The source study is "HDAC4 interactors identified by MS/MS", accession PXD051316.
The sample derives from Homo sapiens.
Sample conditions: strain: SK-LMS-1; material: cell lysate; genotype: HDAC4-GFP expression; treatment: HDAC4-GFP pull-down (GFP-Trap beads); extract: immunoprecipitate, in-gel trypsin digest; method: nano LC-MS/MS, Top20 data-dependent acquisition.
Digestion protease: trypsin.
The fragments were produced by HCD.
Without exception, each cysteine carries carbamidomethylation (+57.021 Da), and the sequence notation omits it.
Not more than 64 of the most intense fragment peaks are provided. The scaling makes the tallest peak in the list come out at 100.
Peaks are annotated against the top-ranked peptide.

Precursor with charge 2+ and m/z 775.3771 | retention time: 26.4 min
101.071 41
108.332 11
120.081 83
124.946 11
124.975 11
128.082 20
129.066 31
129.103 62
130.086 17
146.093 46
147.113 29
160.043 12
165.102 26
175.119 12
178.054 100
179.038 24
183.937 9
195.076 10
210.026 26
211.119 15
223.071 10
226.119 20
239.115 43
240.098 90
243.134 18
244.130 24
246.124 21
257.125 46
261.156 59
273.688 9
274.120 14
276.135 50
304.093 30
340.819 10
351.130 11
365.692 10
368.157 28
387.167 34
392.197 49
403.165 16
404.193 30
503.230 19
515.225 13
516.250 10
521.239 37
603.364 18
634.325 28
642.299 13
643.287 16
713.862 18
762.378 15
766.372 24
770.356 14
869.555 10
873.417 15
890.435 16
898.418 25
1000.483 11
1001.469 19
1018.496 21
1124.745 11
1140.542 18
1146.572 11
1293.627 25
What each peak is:
- 147.113: y1 +K
- 261.156: y2 +N
- 392.197: y3 +M
- 521.239: y4 +Q(deam)
- 634.325: y5 +L
- 762.378: y6 +Q
- 890.435: y7 +Q
- 1018.496: y8 +Q
- 1293.627: y10 +FQ
- 257.125: b2 +QQ
- 404.193: b3 +F
- 129.103: y1-H2O
- 130.086: y1-NH3
- 244.130: y2-NH3
- 503.230: y4-H2O
- 873.417: y7-NH3
- 1001.469: y8-NH3
- 239.115: b2-H2O
- 240.098: b2-NH3
- 387.167: b3-NH3
- 515.225: b4-NH3
- 642.299: b5-H2O
- 643.287: b5-NH3
- 770.356: b6-H2O
- 898.418: b7-H2O
- 1140.542: b9-H2O
- 101.071: a1
- 766.372: precursor-H2O++
- 243.134: internal LQ(deam)
- 276.135: internal QF
- 120.081: imm(F)
Rank 1: QQFQQQQLQ(deam)MNK - 99%
Modifications: deamidation on Q9
Calculated mass: 1548.7355 Da
Error: +2.7 ppm
Share of listed intensity explained: 61%
Cleavages seen: 10 of 11
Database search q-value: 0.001
Organism: Homo sapiens
Precursor neutral mass: 1548.740 Da
Order not shown by the fragments: none